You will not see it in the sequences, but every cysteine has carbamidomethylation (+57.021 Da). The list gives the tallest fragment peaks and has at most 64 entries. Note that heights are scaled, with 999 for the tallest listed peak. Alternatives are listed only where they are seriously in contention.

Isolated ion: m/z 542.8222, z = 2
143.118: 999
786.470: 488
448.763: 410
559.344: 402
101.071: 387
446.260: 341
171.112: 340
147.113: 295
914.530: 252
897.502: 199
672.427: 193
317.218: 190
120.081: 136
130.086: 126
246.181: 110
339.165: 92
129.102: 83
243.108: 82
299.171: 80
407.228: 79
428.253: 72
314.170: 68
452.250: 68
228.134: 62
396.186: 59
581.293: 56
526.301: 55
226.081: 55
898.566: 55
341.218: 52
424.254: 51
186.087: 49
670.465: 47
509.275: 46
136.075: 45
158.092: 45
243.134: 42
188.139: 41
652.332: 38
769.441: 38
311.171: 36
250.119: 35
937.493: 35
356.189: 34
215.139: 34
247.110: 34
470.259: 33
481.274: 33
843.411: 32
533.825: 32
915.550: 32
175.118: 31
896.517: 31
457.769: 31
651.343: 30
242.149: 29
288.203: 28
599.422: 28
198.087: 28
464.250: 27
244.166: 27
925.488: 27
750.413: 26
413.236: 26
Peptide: GLQNLIEAVK
Probability: 99%
Elemental formula: C48H85N13O15
Matched intensity: 81%
From protein: NADH:ubiquinone oxidoreductase intermediate-associated protein 30 domain-containing protein (AXG93_3658s1030, A0A176VM39)
Residues: 239-248
Organism: Marchantia polymorpha
Measured neutral mass: 1083.630 Da
Peak labels:
101.071 → Q immonium
129.102 → y1-H2O
130.086 → y1-NH3
143.118 → a2
147.113 → y1
171.112 → b2
215.139 → IE-CO internal
228.134 → NL internal
242.149 → LQ internal
243.108 → QN internal
243.134 → IE internal
246.181 → y2
299.171 → b3
314.170 → IEA internal
317.218 → y3
341.218 → NLI internal
356.189 → LQN internal
396.186 → b4-NH3
413.236 → IEAV internal
428.253 → y4-H2O
446.260 → y4
448.763 → y8-H2O++
457.769 → y8++
470.259 → NLIE internal
509.275 → b5-NH3
526.301 → b5
559.344 → y5
672.427 → y6
750.413 → b7-H2O
769.441 → y7-NH3
786.470 → y7
896.517 → y8-H2O
897.502 → y8-NH3
914.530 → y8

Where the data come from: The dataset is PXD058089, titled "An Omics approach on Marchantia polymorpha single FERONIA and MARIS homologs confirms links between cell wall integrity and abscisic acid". The sample originates from Marchantia polymorpha. The protease used was trypsin. The peptide ions were fragmented by HCD; the mass spectrometer was Q Exactive Plus.